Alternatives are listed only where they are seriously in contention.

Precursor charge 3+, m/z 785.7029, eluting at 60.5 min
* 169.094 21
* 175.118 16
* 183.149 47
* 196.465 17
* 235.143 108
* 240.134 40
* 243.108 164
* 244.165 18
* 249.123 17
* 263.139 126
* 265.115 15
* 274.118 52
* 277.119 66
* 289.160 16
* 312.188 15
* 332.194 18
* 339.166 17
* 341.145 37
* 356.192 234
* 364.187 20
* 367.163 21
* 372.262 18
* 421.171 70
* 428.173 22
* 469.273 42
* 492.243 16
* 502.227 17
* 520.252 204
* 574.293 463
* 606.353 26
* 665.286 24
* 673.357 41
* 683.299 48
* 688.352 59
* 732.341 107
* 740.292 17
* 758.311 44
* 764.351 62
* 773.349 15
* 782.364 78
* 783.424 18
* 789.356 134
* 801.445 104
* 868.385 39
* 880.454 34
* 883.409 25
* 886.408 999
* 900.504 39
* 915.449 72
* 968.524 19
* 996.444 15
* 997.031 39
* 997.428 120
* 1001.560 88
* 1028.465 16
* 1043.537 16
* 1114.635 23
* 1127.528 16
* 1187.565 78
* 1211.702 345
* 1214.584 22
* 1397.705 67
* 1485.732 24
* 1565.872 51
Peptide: GSFEVYVNSTGSLQPGPDGMGQK
Certainty: good, 90%
Theoretical neutral mass: 2354.0849 Da | Mass error: +0.8 ppm | Intensity explained: 43% | Bonds covered: 9 of 22 | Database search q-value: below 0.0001 | Measured neutral mass: 2354.087 Da | Order taken from the database: G1-E4, V5-Y6, N8-G11, S12-Q14, P17-D18, G19-M20, G21-K23
Labelled peaks: [(249.12, "internal FE-CO"), (274.12, "b3-H2O"), (277.12, "internal FE"), (332.19, "y3"), (367.16, "internal PGPD"), (421.17, "b4"), (502.23, "b5-H2O"), (520.25, "y5"), (665.29, "b6-H2O"), (683.30, "b6"), (732.34, "y7"), (764.35, "b7-H2O"), (782.36, "b7"), (789.36, "y8"), (868.39, "y9-H2O"), (886.41, "y9"), (996.44, "y10-H2O"), (997.43, "y10-NH3"), (1214.58, "y12")]
Likely co-fragmented peptide: VYTPAGDSPASVPITVLSNDKPK (3+), giving y2 244.17, b2 263.14, b3 364.19, y3 372.26, y7 801.45, y9 1001.56, y11 1211.70

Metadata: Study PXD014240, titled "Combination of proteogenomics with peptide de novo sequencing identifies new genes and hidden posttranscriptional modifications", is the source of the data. Organism of origin: Sordaria macrospora. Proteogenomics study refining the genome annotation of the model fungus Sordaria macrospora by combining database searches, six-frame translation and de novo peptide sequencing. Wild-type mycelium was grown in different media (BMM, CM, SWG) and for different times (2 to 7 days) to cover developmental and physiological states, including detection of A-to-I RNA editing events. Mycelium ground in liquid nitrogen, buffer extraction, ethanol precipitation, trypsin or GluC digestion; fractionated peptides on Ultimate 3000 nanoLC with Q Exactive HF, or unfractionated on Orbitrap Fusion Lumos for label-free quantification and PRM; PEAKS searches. Recorded for this sample: strain: R19027 (wild type); genotype: wild type; genome: PRJNA391581; material: mycelium; time: 7 days; medium: BMM liquid medium; method: trypsin digestion, pH 8. The protease here was trypsin.